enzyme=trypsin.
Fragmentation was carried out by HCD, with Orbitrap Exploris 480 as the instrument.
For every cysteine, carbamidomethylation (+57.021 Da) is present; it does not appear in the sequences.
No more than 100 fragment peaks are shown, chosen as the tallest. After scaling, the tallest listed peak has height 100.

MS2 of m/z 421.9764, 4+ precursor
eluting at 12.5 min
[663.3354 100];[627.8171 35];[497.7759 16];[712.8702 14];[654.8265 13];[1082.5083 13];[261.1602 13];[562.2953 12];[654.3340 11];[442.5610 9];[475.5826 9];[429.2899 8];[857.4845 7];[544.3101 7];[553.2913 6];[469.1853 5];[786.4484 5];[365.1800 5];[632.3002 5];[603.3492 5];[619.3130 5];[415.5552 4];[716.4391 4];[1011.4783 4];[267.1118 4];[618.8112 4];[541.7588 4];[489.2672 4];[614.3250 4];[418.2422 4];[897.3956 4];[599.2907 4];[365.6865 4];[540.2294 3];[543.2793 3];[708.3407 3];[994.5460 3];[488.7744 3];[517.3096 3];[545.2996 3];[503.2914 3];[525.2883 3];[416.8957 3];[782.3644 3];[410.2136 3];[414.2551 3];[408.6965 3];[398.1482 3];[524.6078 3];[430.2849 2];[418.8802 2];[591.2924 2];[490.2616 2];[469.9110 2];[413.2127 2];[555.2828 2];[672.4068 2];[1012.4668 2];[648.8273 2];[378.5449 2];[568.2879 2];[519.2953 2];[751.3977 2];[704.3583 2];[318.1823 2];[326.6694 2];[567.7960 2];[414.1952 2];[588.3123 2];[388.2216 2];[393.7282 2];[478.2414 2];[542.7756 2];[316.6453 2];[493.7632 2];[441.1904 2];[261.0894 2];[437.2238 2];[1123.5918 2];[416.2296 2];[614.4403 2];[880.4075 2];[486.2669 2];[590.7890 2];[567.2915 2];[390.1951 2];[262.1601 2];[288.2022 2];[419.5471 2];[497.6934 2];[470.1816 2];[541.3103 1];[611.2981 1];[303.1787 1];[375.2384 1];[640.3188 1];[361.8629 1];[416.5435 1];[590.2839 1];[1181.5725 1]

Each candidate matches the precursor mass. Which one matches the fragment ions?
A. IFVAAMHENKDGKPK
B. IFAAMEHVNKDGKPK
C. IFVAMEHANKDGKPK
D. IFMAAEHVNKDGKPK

Select C (IFVAMEHANKDGKPK). Totals of matched b and y ions: 14 for A, 10 for B, 16 for C and 10 for D.

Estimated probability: 0.99
Assignments:
m/z 663.3354: y12²⁺
m/z 627.8171: y11²⁺
m/z 497.7759: y9²⁺
m/z 712.8702: y13²⁺
m/z 654.8265: y12-NH3²⁺
m/z 261.1602: b2
m/z 654.3340: y12-H2O²⁺
m/z 442.5610: y12³⁺
m/z 475.5826: y13³⁺
m/z 857.4845: y8
m/z 544.3101: y5
m/z 553.2913: y10-H2O²⁺
m/z 469.1853: int(AMEH)
m/z 786.4484: y7
m/z 619.3130: y11-H2O²⁺ M+1
m/z 267.1118: int(EH)
m/z 618.8112: y11-H2O²⁺
m/z 489.2672: y9-NH3²⁺
m/z 994.5460: y9
m/z 488.7744: y9-H2O²⁺
m/z 398.1482: int(MEH)
m/z 524.6078: y14³⁺
m/z 418.8802: y11³⁺
m/z 672.4068: y6
m/z 704.3583: y13-NH3²⁺
m/z 318.1823: int(FVA)
m/z 393.7282: y7²⁺
m/z 261.0894: int(ME)
m/z 1123.5918: y10